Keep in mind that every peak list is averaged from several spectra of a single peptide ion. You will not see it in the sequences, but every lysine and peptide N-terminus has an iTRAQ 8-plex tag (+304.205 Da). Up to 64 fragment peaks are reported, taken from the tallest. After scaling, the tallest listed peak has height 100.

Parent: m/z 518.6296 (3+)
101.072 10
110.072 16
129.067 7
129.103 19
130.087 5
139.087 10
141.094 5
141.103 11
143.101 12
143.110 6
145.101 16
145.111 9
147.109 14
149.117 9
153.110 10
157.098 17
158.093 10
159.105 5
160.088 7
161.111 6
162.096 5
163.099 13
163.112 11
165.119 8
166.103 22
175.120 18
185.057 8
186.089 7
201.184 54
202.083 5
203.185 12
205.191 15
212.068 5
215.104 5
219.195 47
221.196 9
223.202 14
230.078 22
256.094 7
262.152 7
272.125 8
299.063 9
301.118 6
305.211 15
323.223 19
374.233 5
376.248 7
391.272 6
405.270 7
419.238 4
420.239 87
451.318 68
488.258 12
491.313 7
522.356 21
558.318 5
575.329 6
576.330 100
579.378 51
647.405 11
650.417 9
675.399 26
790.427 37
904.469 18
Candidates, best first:
1. DVGVDNAGAK, probability 0.99
Modified residues: only the fixed ones
Elemental formula: C52[13C]14H112N18[15N]2O22
Share of listed intensity explained: 55%
Backbone bonds with an ion: 8 of 9
Species: Escherichia coli
Residues the ladder does not order: V2-G3
Assignments: 101.072: int AG-CO; 129.067: int AG; 129.103: int VG-CO; 157.098: int VG; 158.093: int NA-CO; 186.089: int NA; 202.083: int DN-CO; 215.104: int VD; 230.078: int DN; 272.125: int GVD; 301.118: int DNA; 305.211: tag ion; 420.239: b1+; 451.318: y1+; 491.313: a2+; 522.356: y2+; 558.318: b3-H2O+; 576.330: b3+; 579.378: y3+; 647.405: a4+; 650.417: y4+; 675.399: b4+; 790.427: b5+; 904.469: b6+

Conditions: The sample was prepared from Escherichia coli. For these spectra the fragmentation method was HCD.